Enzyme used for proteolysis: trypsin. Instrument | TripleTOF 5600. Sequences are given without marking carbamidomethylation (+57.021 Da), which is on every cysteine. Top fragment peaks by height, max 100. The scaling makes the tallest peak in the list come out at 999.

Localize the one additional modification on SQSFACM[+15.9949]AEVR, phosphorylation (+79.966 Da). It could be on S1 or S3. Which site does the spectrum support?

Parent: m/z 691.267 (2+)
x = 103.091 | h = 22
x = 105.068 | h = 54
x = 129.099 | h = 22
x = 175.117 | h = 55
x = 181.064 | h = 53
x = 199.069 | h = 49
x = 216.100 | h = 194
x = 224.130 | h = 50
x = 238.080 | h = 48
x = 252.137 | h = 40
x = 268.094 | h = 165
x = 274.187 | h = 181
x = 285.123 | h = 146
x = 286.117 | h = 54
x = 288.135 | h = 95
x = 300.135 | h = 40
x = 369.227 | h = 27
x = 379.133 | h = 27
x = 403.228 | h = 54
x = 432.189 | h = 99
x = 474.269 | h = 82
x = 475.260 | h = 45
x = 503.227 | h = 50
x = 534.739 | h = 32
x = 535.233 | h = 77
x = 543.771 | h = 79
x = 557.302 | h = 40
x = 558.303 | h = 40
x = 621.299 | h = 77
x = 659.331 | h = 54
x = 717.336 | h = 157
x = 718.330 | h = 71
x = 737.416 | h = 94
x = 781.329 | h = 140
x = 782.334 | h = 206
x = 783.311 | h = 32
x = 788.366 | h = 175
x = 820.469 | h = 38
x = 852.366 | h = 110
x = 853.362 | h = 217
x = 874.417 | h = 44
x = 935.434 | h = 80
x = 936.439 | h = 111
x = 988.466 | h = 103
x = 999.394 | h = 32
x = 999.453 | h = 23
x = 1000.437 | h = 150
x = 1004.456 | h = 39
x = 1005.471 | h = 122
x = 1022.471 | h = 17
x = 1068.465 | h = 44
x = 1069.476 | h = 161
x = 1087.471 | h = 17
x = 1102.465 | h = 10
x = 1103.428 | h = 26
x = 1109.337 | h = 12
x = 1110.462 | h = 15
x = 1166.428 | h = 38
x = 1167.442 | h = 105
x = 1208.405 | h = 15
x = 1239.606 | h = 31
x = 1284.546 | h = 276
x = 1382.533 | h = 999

When tested against b2 at 216.100 and y9 at 1166.428, the placement at S3 holds and the placement at S1 does not. Site: S3. Peptide: SQS[+79.9663]FACM[+15.9949]AEVR.

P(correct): 95%
Fragment annotation: {"216.100": "b2", "274.187": "y2", "788.366": "y7-CH4SO", "717.336": "y6-CH4SO", "285.123": "b3-H3PO4", "781.329": "y6", "852.366": "y7", "432.189": "b4-H3PO4", "474.269": "y4", "935.434": "y8-CH4SO", "621.299": "y5", "175.117": "y1", "403.228": "y3", "503.227": "b5-H3PO4", "199.069": "b2-NH3", "1068.465": "y9-H3PO4", "557.302": "y5-CH4SO", "1166.428": "y9", "534.739": "y9-H3PO4(2+)"}